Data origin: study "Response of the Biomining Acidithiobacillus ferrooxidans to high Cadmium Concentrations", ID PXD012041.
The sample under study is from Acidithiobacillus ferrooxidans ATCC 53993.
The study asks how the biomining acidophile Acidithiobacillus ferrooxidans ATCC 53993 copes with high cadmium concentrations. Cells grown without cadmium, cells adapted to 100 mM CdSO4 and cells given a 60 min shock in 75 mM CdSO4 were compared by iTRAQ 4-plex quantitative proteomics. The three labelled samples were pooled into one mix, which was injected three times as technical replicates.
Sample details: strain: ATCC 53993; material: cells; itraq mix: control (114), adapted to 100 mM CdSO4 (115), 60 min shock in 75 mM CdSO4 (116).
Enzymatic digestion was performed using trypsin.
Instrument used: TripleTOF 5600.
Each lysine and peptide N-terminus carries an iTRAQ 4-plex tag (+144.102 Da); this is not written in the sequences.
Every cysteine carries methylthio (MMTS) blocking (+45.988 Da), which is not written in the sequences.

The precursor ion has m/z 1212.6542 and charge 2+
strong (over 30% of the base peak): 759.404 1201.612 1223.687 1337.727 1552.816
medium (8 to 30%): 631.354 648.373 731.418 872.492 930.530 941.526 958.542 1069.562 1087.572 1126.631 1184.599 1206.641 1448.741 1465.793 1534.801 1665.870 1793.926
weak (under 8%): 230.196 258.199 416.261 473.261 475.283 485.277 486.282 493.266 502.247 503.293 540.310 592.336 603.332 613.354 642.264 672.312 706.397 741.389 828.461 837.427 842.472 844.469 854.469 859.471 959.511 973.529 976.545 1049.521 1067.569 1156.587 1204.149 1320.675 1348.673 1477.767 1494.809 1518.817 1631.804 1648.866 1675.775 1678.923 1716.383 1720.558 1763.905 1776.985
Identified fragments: 230.196 a1+, 416.261 b3+, 485.277 b4-H2O+, 503.293 b4+, 613.354 b5-H2O+, 631.354 b5+, 731.418 y6+, 741.389 b6-H2O+, 759.404 b6+, 842.472 y7-NH3+, 854.469 b7-H2O+, 859.471 y7+, 872.492 b7+, 930.530 y8+, 941.526 b8-H2O+, 959.511 b8+, 1069.562 b9-H2O+, 1087.572 b9+, 1126.631 y10+, 1184.599 b10-NH3+, 1201.612 b10+, 1204.149 p-NH3++, 1206.641 y11-NH3+, 1223.687 y11+, 1320.675 y12-NH3+, 1337.727 y12+, 1448.741 y13-NH3+, 1465.793 y13+, 1477.767 b13-NH3+, 1494.809 b13+, 1534.801 y14-H2O+, 1552.816 y14+, 1648.866 y15-NH3+, 1665.870 y15+, 1793.926 y16+
Proposed peptide: ITGSQQISQNPPVAQVNMVIR
ID confidence: 99%
Calculated monoisotopic mass: 2423.3077 Da; Precursor mass error: -5.7 ppm; Matched intensity: 81%; Cleavages seen: 12 of 20; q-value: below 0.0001; Measured neutral mass: 2423.294 Da